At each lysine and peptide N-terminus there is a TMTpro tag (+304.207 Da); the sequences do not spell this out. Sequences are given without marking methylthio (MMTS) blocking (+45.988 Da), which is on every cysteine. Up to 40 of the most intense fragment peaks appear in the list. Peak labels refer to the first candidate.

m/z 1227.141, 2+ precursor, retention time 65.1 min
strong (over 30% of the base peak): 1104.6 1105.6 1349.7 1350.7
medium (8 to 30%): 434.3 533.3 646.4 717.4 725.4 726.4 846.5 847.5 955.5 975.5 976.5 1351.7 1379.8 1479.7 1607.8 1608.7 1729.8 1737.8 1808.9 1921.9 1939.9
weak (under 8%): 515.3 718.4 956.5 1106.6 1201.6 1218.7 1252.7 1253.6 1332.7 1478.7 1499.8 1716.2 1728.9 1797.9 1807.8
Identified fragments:
* 725.4 = y6
* 955.5 = y8
* 1252.7 = y11
* 1349.7 = y12
* 1478.7 = y13
* 1607.8 = y14
* 434.3 = b1
* 533.3 = b2
* 646.4 = b3
* 717.4 = b4
* 846.5 = b5
* 975.5 = b6
* 1104.6 = b7
* 1201.6 = b8
* 1728.9 = b13
* 1332.7 = y12-NH3
* 1808.9 = b14-NH3
* 1797.9 = a14
* 726.4 = y6 iso1
* 847.5 = b5 iso1
* 956.5 = y8 iso1
* 976.5 = b6 iso1
* 1105.6 = b7 iso1
Peptide call: EVIAEEEPPTVTEPLPENR
Match probability: 0.99
Elemental formula: C101[13C]7H174N24[15N]2O38; Theoretical neutral mass: 2452.2658 Da; Share of listed intensity explained: 64%; Bonds covered: 10 of 18; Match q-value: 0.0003; From protein: A-kinase anchor protein 12 (AKAP12, Q02952); Position in protein: 940-958; Taxon: Homo sapiens; Observed mass: 2452.267 Da; Residues the ladder does not order: P9-V11, T12-E13, P14-R19

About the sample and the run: The specimen is from Homo sapiens. The study used BioID proximity labelling to identify proteins near the receptor tyrosine kinase ALK in neuroblastoma cells. Cells expressing inducible ALK-BirA* fusions were stimulated with ALKAL ligands with or without the ALK inhibitor lorlatinib. Biotinylated proteins were pulled down and quantified by TMT multiplexing. Sample conditions: strain: neuroblastoma cell line expressing inducible ALK-BirA*; material: cells; extract: streptavidin pull-down of biotinylated proteins. The protease used was trypsin. Peptides were fragmented with CID and the spectra were recorded on Orbitrap Fusion Lumos. The fragment scans are low resolution (about ±0.5 m/z).